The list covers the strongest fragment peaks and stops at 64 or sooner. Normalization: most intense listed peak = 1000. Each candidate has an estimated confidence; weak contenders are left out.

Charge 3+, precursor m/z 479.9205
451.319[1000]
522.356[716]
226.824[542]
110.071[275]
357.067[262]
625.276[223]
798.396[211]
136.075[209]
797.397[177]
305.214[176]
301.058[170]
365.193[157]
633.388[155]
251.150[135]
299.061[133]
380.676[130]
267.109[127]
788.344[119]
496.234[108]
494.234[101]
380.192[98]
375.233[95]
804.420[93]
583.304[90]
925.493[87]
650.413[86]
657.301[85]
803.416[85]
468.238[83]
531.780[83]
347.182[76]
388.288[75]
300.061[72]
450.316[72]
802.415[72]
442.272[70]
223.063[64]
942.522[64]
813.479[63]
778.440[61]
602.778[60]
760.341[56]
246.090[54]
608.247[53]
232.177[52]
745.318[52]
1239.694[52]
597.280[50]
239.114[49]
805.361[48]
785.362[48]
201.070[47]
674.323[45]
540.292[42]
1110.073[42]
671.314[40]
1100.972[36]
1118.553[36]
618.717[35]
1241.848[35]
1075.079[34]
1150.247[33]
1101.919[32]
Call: MNLHEYQAK(+304.21)
Match confidence: leaning, 70%
Next best: MNIHEYQAK(+304.21) [doubtful, 30%]
I/L variants: identical fragment masses.
Observed mass: 1436.740 Da
Interpreted peaks under the best match:
  110.071 immonium H
  136.075 immonium Y
  239.114 internal HE-CO
  246.090 b2
  251.150 internal LH
  267.109 internal HE
  305.214 whole tag
  365.193 internal NLH
  380.192 internal LHE
  451.319 y1
  468.238 a4
  494.234 internal NLHE
  496.234 b4
  522.356 y2
  531.780 y6-NH3(2+)
  540.292 y6(2+)
  597.280 a5
  608.247 b5-NH3
  625.276 b5
  633.388 y3-NH3
  650.413 y3
  760.341 a6
  788.344 b6
  813.479 y4
  925.493 y5-NH3
  942.522 y5

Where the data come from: Digestion was done with trypsin. Source instrument: Orbitrap Fusion Lumos.